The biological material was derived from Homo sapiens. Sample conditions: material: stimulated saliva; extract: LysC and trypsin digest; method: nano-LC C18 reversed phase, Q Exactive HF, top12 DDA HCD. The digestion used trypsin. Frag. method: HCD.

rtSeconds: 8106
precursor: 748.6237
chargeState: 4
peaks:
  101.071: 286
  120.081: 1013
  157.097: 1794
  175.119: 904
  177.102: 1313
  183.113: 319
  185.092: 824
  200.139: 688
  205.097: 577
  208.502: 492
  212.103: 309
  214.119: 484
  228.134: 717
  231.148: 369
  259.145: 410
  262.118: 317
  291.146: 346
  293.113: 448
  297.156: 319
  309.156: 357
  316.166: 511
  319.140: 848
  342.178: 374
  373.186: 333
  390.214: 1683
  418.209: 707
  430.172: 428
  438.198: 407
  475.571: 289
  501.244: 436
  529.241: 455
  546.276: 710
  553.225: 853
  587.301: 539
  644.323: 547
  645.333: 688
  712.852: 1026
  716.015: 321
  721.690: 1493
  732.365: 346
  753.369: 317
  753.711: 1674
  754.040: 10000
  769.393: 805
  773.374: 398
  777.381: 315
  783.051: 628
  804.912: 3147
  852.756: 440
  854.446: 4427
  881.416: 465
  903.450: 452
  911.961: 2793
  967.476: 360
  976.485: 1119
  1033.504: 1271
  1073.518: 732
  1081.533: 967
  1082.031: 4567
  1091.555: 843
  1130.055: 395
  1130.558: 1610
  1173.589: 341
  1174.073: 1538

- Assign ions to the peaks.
  175.119 y1, 773.374 y5, 1173.589 y8, 587.301 y8 2+, 644.323 y9 2+, 712.852 y10 2+, 475.571 y10 3+, 769.393 y11 2+, 804.912 y12 2+, 854.446 y13 2+, 911.961 y14 2+, 976.485 y15 2+, 1033.504 y16 2+, 1082.031 y17 2+, 721.690 y17 3+, 1130.558 y18 2+, 754.040 y18 3+, 1174.073 y19 2+, 783.051 y19 3+, 205.097 b2, 262.118 b3, 319.140 b4, 418.209 b5, 645.333 b7, 732.365 b8, 903.450 y14-NH3 2+, 967.476 y15-H2O 2+, 1073.518 y17-NH3 2+, 529.241 b6-NH3, 177.102 a2, 291.146 a4, 390.214 a5, 157.097 internal-GV, 185.092 internal-SP, 200.139 internal-VQ-CO, 212.103 internal-PN, 214.119 internal-GGV, 228.134 internal-VQ, 309.156 internal-PPN, 342.178 internal-GGVQ, 438.198 internal-PPNE, 553.225 internal-PPNEN(+0.98), 101.071 imm. Q, 120.081 imm. F

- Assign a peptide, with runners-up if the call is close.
  GFGGVQVSPPNEN(+0.98)VAIHNPFRPWWER [99%]